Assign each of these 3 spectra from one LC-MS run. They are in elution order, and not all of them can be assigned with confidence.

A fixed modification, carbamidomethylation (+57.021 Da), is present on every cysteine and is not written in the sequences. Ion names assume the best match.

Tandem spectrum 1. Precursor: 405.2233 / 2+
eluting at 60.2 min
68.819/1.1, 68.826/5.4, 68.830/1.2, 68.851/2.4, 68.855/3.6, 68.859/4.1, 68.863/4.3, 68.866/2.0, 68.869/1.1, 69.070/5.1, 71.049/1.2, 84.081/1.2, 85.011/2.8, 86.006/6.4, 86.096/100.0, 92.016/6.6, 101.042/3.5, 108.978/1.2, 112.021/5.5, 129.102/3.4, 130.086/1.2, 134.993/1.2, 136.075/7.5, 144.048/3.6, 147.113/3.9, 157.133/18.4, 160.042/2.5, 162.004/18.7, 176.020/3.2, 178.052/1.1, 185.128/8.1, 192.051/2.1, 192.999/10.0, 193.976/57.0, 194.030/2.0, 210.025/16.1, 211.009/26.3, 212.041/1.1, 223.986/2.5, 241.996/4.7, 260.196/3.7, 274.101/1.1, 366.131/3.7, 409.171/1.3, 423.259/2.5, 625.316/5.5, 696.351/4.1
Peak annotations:
- 84.081: imm K-NH3
- 86.096: imm L/I
- 129.102: y1-H2O
- 130.086: y1-NH3
- 136.075: imm Y
- 147.113: y1
- 157.133: a2
- 185.128: b2
- 260.196: y2
- 274.101: ASD internal
- 366.131: SDY internal
- 423.259: y3
- 625.316: y5
- 696.351: y6
Candidate: IASDYLK (medium, 75%)

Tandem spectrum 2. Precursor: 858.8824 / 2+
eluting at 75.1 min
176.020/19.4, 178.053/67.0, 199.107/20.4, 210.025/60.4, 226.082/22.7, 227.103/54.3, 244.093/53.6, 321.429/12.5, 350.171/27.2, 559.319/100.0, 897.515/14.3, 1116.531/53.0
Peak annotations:
- 199.107: PE-CO internal
- 226.082: b2-H2O
- 227.103: PE internal
- 244.093: b2
- 559.319: y5
- 1116.531: y10
Candidate: ENMPEPMDVDPSLSR (low, 60%)

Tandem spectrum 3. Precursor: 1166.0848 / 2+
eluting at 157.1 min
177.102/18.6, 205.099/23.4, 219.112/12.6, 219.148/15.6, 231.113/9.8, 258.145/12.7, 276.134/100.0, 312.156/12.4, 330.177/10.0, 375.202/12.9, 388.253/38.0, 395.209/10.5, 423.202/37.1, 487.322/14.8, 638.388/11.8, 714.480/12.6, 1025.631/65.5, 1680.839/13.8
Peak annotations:
- 177.102: a2
- 205.099: b2
- 219.112: FA internal
- 258.145: y2-NH3
- 276.134: b3
- 312.156: DPV internal
- 388.253: y3
- 395.209: a4
- 423.202: b4
- 487.322: y4
- 638.388: PVDKVV internal
- 714.480: y6
- 1025.631: y9
- 1680.839: y14
Candidate: GFAFVEFDDYDPVDKVVLQK (fairly high, 90%)
PTMs: none | Error: +3.4 ppm | Residues whose order the peaks leave open: G1-F2, V5-E6, F7-D11, P12-D14, K15-V16, L18-K20

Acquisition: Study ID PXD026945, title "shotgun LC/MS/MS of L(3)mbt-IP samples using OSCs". This sample is of Drosophila melanogaster origin. Conditions of this sample: strain: ovarian somatic cells (OSC); material: nuclear extract; medium: Shields and Sang M3 insect medium with fly extract and FBS; extract: anti-L(3)mbt immunoprecipitate. Enzyme used for proteolysis: trypsin. Instrument: Q Exactive Plus; fragmentation: HCD.